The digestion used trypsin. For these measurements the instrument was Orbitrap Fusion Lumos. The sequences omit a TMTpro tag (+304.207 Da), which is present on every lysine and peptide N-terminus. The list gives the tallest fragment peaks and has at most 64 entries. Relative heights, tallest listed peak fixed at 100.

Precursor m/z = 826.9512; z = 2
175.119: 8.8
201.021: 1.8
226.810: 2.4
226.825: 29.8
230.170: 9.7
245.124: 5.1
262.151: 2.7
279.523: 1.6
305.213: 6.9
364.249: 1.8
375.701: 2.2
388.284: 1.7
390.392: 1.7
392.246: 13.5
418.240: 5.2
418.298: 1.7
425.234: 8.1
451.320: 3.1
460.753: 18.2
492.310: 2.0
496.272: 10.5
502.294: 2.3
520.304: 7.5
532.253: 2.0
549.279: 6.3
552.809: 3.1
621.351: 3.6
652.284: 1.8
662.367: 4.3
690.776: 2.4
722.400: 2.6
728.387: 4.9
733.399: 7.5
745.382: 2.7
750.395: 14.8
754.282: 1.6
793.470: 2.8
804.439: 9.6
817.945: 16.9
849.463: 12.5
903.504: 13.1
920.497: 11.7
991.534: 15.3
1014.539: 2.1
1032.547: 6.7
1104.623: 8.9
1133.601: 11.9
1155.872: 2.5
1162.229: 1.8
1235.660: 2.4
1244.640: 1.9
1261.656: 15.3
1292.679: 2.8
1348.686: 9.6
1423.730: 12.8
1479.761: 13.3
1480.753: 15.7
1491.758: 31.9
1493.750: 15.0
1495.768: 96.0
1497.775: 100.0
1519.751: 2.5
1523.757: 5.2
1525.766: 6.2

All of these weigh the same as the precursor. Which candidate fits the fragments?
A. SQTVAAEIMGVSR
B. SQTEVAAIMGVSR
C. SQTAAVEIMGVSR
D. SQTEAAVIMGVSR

B, which is SQTEVAAIMGVSR. The b and y ions that match come to 15 for A, 21 for B, 15 for C and 17 for D.

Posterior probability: 0.99
Fragment matches:
y1	175.119
y2-NH3	245.124
y2	262.151
tag ion	305.213
a1	364.249
b1	392.246
y4	418.240
a2	492.310
b2-H2O	502.294
b2	520.304
y5-NH3	532.253
y5	549.279
b3	621.351
y6	662.367
a4	722.400
y7	733.399
b4	750.395
y8	804.439
prec-H2O++	817.945
b5	849.463
y9	903.504
b6	920.497
b7	991.534
y10-H2O	1014.539
y10	1032.547
b8	1104.623
y11	1133.601
b9	1235.660
y12-NH3	1244.640
y12	1261.656
b10	1292.679